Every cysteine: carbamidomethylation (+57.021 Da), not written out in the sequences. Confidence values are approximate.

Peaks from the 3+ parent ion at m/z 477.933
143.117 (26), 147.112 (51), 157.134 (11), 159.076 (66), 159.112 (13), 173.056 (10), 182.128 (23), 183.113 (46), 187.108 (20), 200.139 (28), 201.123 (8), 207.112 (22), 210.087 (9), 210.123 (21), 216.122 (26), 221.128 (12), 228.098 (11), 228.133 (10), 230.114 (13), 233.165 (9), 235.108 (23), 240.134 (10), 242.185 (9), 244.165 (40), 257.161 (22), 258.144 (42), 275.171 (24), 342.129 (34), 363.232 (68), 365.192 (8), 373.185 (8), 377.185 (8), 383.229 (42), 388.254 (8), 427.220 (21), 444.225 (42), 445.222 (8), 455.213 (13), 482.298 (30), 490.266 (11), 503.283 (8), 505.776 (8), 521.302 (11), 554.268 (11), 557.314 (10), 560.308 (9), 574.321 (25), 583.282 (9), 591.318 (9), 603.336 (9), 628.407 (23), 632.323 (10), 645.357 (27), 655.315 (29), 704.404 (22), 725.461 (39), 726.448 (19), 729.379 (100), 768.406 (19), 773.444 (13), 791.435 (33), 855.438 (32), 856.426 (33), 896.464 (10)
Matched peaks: 147.112 = y1+, 200.139 = a2+, 210.123 = b2-H2O+, 228.133 = b2+, 257.161 = y2-H2O+, 258.144 = y2-NH3+, 275.171 = y2+, 342.129 = PED internal, 365.192 = y6++, 373.185 = b3-H2O+, 388.254 = y3+, 444.225 = b4-H2O+, 455.213 = PEDI internal, 503.283 = y4+, 521.302 = y9++, 557.314 = b5-H2O+, 632.323 = y5+, 729.379 = y6+
Assignment: QVYALKPEDIQK (99%)
Modifications: none; Chemical formula: C65H106N16O20; Theoretical neutral mass: 1430.7769 Da; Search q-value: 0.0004; Measured neutral mass: 1430.777 Da; Order taken from the database: Q1-V2, A4-K6

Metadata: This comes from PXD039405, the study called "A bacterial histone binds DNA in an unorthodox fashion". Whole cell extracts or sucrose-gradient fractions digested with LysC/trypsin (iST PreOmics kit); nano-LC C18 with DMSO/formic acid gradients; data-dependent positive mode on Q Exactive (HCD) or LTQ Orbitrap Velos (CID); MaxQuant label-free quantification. Cleaved with trypsin. These are HCD spectra.